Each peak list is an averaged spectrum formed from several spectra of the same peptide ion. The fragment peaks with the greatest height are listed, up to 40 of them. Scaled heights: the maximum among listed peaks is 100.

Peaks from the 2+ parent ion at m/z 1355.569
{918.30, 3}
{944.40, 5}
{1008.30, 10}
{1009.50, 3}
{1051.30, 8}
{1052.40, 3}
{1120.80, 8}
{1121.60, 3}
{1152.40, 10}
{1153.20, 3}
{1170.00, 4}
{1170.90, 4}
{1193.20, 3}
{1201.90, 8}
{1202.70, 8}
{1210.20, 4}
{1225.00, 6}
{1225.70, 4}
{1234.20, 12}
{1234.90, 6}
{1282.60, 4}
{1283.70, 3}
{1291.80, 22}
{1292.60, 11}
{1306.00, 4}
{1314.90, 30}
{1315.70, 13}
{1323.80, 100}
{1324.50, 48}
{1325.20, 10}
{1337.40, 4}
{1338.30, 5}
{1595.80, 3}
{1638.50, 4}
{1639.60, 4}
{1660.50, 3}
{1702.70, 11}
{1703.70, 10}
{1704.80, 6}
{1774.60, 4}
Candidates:
1. YKDSAQKDDM[Oxidation]IFEDC[Carbamidomethyl]GSM[Oxidation]PSEPK - fairly confident, 90%
Modified residues: oxidation on M10, carbamidomethylation on C15 and oxidation on M18
Backbone bonds with an ion: 5 of 22
Protein match: Sodium/potassium-transporting ATPase subunit beta-1 (Atp1b1, P07340)
Peak labels:
918.30,b8-H2O
1008.30,y9
1051.30,b9
1052.40,b9 13C
1152.40,y20^2+
1210.20,y21^2+
1234.20,b21^2+ or y11-H2O
1702.70,b14
1703.70,b14 13C
1774.60,y15

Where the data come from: The material is from Rattus norvegicus. Ion dissociation was performed by CID. Fragment masses are of low resolution, good to about 0.5 m/z.